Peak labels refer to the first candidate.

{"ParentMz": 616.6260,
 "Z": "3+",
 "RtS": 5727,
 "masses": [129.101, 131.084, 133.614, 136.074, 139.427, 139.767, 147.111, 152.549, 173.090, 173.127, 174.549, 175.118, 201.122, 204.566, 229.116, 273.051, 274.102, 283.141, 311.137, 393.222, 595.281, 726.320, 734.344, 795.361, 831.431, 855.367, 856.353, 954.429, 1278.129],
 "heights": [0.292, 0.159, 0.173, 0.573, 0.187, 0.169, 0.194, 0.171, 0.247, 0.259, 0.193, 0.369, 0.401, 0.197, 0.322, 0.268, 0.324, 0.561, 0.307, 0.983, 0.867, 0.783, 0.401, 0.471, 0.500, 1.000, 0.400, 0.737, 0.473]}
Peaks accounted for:
mz,ion
175.12,y1
393.22,y3
595.28,y5
726.32,y6
855.37,y7
954.43,y8
311.14,b2
795.36,b7
283.14,a2
201.12,int DI-CO
229.12,int DI
274.10,int SDA
136.07,immonium Y
Candidate sequences:
#1 FYNADIAVVEMSDAFR 0.99
Theoretical neutral mass: 1846.8560 Da
Error: +0.1 ppm
Share of listed intensity explained: 64%
Cleavages seen: 8 of 15
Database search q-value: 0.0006
Protein match: mitogen-activated protein kinase kinase kinase (MAP3K5, A0A8C0M897)
Location: 138-153
Order taken from the database: F1-Y2, N3-A7, S12-D13, A14-F15

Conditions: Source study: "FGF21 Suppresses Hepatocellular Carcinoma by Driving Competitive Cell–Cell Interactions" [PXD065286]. Taxon: Canis lupus familiaris. Experimental condition: strain: MDCK; material: cells; genotype: FLAG-tagged ASK1 stable expression with tetracycline-inducible Scrib shRNA; extract: biotin switch, anti-FLAG immunoprecipitation of ASK1, trypsin digest. The digest was prepared with trypsin. Instrument for these spectra: Q Exactive.